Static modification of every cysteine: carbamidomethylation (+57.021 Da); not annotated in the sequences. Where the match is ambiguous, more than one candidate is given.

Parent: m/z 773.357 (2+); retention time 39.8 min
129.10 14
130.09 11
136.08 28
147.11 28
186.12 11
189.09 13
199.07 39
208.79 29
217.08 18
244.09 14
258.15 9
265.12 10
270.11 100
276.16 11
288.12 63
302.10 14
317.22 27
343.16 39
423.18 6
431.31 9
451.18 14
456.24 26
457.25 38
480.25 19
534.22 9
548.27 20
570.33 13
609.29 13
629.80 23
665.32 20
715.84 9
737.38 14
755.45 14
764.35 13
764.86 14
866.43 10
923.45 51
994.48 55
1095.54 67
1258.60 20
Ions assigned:
147.11 → y1
276.16 → y2
480.25 → y4
609.29 → y5
737.38 → y6
866.43 → y7
923.45 → y8
994.48 → y9
1095.54 → y10
548.27 → y10++
1258.60 → y11
629.80 → y11++
665.32 → y12++
715.84 → y13++
217.08 → b2
288.12 → b3
451.18 → b4
129.10 → y1-H2O
130.09 → y1-NH3
258.15 → y2-H2O
199.07 → b2-H2O
270.11 → b3-H2O
534.22 → b5-H2O
189.09 → a2
764.35 → p-H2O++
265.12 → internal-YT
136.08 → imm Y
764.86 → p-H2O++ iso1
Interpretation: DTAYTAGEKEGFEK
Posterior probability: 99%
Elemental formula: C67H100N16O26
Calculated mass: 1544.6995 Da
Share of listed intensity explained: 75%
Bond coverage: 12 of 13
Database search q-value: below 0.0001
Observed mass: 1544.699 Da

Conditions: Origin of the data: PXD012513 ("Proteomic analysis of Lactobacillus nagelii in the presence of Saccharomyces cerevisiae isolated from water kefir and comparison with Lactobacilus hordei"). Recorded for this sample: organism: Liquorilactobacillus hordei; strain: TMW 1.1822; material: whole culture cells; treatment: none (single culture); time: 10 hour; medium: water kefir medium. enzyme=trypsin. Measured on Q Exactive HF (HCD).